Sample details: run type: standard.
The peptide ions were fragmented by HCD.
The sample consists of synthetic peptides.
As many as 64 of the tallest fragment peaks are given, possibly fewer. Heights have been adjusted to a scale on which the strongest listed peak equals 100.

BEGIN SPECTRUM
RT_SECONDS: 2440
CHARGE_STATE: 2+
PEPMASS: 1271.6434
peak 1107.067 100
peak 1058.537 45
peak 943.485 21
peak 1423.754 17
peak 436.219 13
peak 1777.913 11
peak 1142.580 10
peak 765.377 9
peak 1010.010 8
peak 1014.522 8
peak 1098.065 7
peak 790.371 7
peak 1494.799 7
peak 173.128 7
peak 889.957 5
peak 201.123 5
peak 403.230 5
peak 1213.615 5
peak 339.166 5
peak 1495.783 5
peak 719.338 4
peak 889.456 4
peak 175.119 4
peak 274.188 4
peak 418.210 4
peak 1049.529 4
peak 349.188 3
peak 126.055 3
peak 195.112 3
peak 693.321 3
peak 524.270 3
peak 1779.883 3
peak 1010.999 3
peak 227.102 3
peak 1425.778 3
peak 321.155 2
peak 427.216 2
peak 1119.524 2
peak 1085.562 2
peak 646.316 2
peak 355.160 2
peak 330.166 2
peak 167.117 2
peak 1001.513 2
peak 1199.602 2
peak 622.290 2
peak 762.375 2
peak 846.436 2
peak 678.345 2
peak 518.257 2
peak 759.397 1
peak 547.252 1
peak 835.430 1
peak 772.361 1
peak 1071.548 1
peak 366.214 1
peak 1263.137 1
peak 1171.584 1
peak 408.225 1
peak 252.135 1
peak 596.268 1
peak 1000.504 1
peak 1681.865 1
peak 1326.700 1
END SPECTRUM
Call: SLEPPPGSPGEAPLAGAAPSLQDEVR
Confidence: 0.99
PTMs: none
Calculated monoisotopic mass: 2541.2711 Da
Precursor error: +0.5 ppm
Bonds covered: 21 of 25
Measured neutral mass: 2541.272 Da
Order taken from the database: S1-L2, P6-G7, P9-E11
Peak identities:
| m/z | ion |
|---|---|
| 1107.067 | y23^2 |
| 1058.537 | y22^2 |
| 943.485 | y8 |
| 1423.754 | y14 |
| 436.219 | int(PPPGS) |
| 1777.913 | y18 |
| 1142.580 | y11 |
| 765.377 | b8 |
| 1010.010 | y21^2 |
| 1014.522 | y9 |
| 1098.065 | y23-H2O^2 |
| 1494.799 | y15 |
| 173.128 | a2 |
| 889.957 | y18^2+i |
| 201.123 | b2 |
| 403.230 | y3 |
| 1213.615 | y12 |
| 339.166 | int(PPGS) |
| 889.456 | y18^2 |
| 175.119 | y1 |
| 274.188 | y2 |
| 1049.529 | y22-H2O^2 |
| 349.188 | int(PPPG) |
| 195.112 | int(PP) |
| 524.270 | b5 |
| 227.102 | int(EP) |
| 427.216 | b4 |
| 1119.524 | b12 |
| 1085.562 | y10 |
| 646.316 | y5 |
| 355.160 | int(PGEA) |
| 330.166 | b3 |
| 167.117 | int(PP-CO) |
| 846.436 | y7 |
| 678.345 | b7 |
| 518.257 | y4 |
| 759.397 | y6 |
| 1263.137 | prec-NH3^2 |
| 1171.584 | y24^2 |
| 252.135 | int(PPG) |
| 1326.700 | y13 |